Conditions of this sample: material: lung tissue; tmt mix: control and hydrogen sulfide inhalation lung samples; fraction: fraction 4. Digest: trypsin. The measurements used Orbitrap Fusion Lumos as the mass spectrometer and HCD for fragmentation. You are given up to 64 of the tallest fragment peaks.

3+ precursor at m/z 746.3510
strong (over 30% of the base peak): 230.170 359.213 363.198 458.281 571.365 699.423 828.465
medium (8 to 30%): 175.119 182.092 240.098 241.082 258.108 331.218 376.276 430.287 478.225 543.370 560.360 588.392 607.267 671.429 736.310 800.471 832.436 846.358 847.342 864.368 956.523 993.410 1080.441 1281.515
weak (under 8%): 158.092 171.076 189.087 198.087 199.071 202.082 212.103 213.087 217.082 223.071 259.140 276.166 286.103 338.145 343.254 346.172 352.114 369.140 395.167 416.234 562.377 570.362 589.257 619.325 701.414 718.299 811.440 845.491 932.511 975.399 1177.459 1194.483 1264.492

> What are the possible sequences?
(tmt)-EVLQEQSNSEQEEDSTR
Est. probability: 0.99

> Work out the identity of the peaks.
* 175.119 = y1
* 276.166 = y2
* 363.198 = y3
* 478.225 = y4
* 607.267 = y5
* 736.310 = y6
* 864.368 = y7
* 993.410 = y8
* 1080.441 = y9
* 1194.483 = y10
* 1281.515 = y11
* 359.213 = b1
* 458.281 = b2
* 571.365 = b3
* 699.423 = b4
* 828.465 = b5
* 956.523 = b6
* 158.092 = y1-NH3
* 259.140 = y2-NH3
* 346.172 = y3-NH3
* 589.257 = y5-H2O
* 718.299 = y6-H2O
* 846.358 = y7-H2O
* 847.342 = y7-NH3
* 975.399 = y8-H2O
* 1177.459 = y10-NH3
* 1264.492 = y11-NH3
* 811.440 = b5-NH3
* 331.218 = a1
* 430.287 = a2
* 543.370 = a3
* 671.429 = a4
* 800.471 = a5
* 171.076 = internal ST-H2O
* 189.087 = internal ST
* 199.071 = internal SE-H2O
* 202.082 = internal SN
* 217.082 = internal SE
* 240.098 = internal QE-H2O
* 258.108 = internal QE
* 230.170 = intact tag

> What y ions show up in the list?
y1, y2, y3, y4, y5, y6, y7, y8, y9, y10 and y11.

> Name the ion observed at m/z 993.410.
m/z 993.410: y8, the last 8 residues (EQEEDSTR), charge 1+.